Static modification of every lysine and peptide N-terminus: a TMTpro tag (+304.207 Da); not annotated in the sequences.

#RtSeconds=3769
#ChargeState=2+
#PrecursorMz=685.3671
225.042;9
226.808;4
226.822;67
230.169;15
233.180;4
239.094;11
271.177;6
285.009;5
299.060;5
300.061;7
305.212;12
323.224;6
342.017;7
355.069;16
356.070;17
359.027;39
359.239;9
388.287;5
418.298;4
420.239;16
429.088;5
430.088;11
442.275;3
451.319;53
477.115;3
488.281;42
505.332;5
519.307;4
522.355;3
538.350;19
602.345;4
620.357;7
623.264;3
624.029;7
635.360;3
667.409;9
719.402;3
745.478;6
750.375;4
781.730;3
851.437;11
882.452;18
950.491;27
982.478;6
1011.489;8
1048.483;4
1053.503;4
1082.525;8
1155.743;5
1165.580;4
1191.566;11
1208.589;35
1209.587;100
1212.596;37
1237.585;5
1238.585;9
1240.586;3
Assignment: DVTFDEALR (99%)
Elemental formula: C54[13C]7H97N13[15N]2O20
Theoretical neutral mass: 1368.7210 Da
Mass error: -1.0 ppm
Share of listed intensity explained: 22%
Bonds covered: 6 of 8
Source protein: Putative nucleoside-diphosphate-sugar epimerase (Bd3174, Q6MII3)
Position in protein: 205-213
Precursor neutral mass: 1368.720 Da
Explained peaks:
- 359.239: y3
- 488.281: y4
- 750.375: y6
- 950.491: y8
- 420.239: b1
- 519.307: b2
- 620.357: b3
- 882.452: b5
- 1011.489: b6
- 1082.525: b7
- 271.177: y2-NH3
- 602.345: b3-H2O
- 305.212: intact tag

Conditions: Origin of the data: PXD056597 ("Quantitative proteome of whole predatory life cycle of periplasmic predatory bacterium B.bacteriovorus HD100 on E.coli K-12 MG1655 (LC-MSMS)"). Sample origin: Bdellovibrio bacteriovorus HD100. Recorded for this sample: strain: HD100 and K-12 MG1655; material: cell pellet; genotype: wild type; medium: Ca/HEPES buffer. enzyme=trypsin. The instrument in this experiment was Orbitrap Fusion Lumos.